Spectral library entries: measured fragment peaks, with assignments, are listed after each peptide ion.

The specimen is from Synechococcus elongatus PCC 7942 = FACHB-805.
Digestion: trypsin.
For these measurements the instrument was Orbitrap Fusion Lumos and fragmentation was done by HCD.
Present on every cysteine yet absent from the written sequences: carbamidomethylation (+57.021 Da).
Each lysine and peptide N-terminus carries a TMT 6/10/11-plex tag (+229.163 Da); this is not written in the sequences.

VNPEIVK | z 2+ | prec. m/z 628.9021
112.087   7
173.150   7
175.156   4
176.160   7
186.153   4
188.160   4
212.103   6 internal NP
227.103   6 internal PE
229.166   4
230.170   100 cleaved tag
301.244   42 a1+
329.239   53 b1+
331.218   5
340.187   4 internal PEI
341.146   4 internal NPE
343.254   2
376.276   36 y1+
399.293   4
407.764   3 y5++
415.286   9 a2+
442.280   3
443.282   56 b2+
454.232   3 internal NPEI
475.344   28 y2+
501.324   6
515.336   2
529.318   3
540.334   2 b3+
544.366   8
553.299   2
572.360   18
588.361   4
588.428   17 y3+
598.388   6
601.389   5
619.894   5 prec-H2O++
620.390   16 prec-NH3++
641.381   6 a4+
657.398   3
659.407   2
669.376   16 b4+
701.438   7
717.470   6 y4+
754.464   5 a5+
771.440   3
782.460   18 b5+
800.509   8
813.521   3
814.523   56 y5+
881.528   10 b6+
899.583   4
900.564   2
911.542   4 y6-NH3+
928.566   36 y6+
939.534   5
970.614   4
1027.633   12
1081.654   3
1082.654   4
1084.661   4
1098.669   12
1099.671   55
1101.591   4
1101.682   36
Match probability: 99%

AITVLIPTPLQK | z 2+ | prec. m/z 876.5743
171.113   2 internal PT-CO
173.150   2
176.160   2
181.097   2 internal PT-H2O
183.149   2 internal IP-CO
188.160   2
199.108   3 internal PT
201.124   2 internal TV
211.145   2 internal IP
230.171   46 cleaved tag
273.213   12 a1+
296.197   3 internal ITV-H2O
301.208   38 b1+
314.208   5 internal ITV
329.239   2
330.270   2
339.203   4 internal PLQ
357.739   3
376.276   22 y1+
386.297   11 a2+
409.245   3 internal IPTP
414.292   33 b2+
427.292   3 internal ITVL
471.314   4
487.345   4 a3+
497.329   4 b3-H2O+
504.335   18 y2+
515.340   40 b3+
537.304   2 internal PTPLQ
557.343   3
559.353   2
570.387   2
586.413   9 a4+
596.398   9 b4-H2O+
613.404   2
614.408   57 b4+
617.419   3 y3+
699.498   6 a5+
713.469   2
714.472   58 y4+
726.492   4
727.492   93 b5+
755.444   3
757.455   2
812.582   5 a6+
815.519   8 y5+
825.498   2
839.575   2
840.576   52 b6+
854.561   2
867.566   2 prec-H2O++
868.548   5
894.563   4 y6-H2O+
895.555   3 y6-H2O+ iso1
911.570   4
912.573   100 y6+
1025.656   17 y7+
1038.677   4 b8+
1138.741   11 y8+
1237.809   3 y9+
1338.859   6 y10+
1451.941   2 y11+
1595.012   5
1596.017   7
Match probability: 99%

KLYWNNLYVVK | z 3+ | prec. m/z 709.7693
112.087   9
136.076   24 imm. Y
159.092   9 imm. W
176.159   8
230.170   90 cleaved tag
329.238   9
336.762   11
343.254   8
350.760   16 b2++
376.276   74 y1+
386.756   9
418.294   22
432.292   33 b3++
464.270   9
470.821   13
473.328   65
475.344   66 y2+
484.817   31
511.334   17
514.309   10
520.355   9
525.331   24 b4++
533.849   8
534.352   41
559.328   9
563.338   16
568.354   14
574.412   63 y3+
582.352   54 b5++
587.426   13 b1+
590.895   37
625.376   28
636.391   16
638.872   10
639.373   100 b6++
658.427   9
672.427   25
673.409   9
676.872   22
678.430   14
681.917   17
695.915   46 b7++
699.956   15
700.510   9 b2+
701.425   9
704.093   18 prec-NH3+++
704.428   27 prec-NH3+++ iso1
737.476   65 y4+
745.959   9
777.447   16 b8++
783.458   13
850.559   14 y5+
860.544   8
863.576   11 b3+
946.522   10
985.088   10
985.587   32
1059.610   8
1259.757   10
1260.761   10
1261.747   8
1262.737   11
1264.733   12 y8+
1277.739   8 b6+
Match probability: 99%

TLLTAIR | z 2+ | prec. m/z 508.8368
110.071   32
112.087   20 imm. R-NH3
116.071   9
136.076   57
143.335   9
148.290   8
155.684   8
158.093   21 y1-NH3+
175.119   100 y1+
188.161   9
212.103   13
214.120   13
221.832   8
230.171   60 cleaved tag
248.182   25
254.122   9
271.178   27 y2-NH3+
272.893   8
301.245   22
310.353   8
329.238   37
331.218   16 b1+
372.281   8
376.278   14
377.184   8
387.945   9
400.276   13
428.307   69
444.304   26 b2+
449.893   8
460.289   20 y4+
477.836   9
485.290   15
486.826   23
489.360   17
499.345   18
499.833   15 prec-H2O++
552.374   11
557.387   27 b3+
573.372   14 y5+
580.294   8
588.278   24
597.383   9
639.402   54
640.422   16 b4-H2O+
658.434   51 b4+
686.456   19 y6+
715.423   13
728.474   10
729.470   76 b5+
764.795   8
787.501   24
814.518   15
831.642   8
842.552   15 b6+
858.540   93
861.552   53
1087.819   9
1184.082   8
1229.340   9
1267.065   9
1792.570   13
1812.258   9
1940.623   10
Match probability: 99%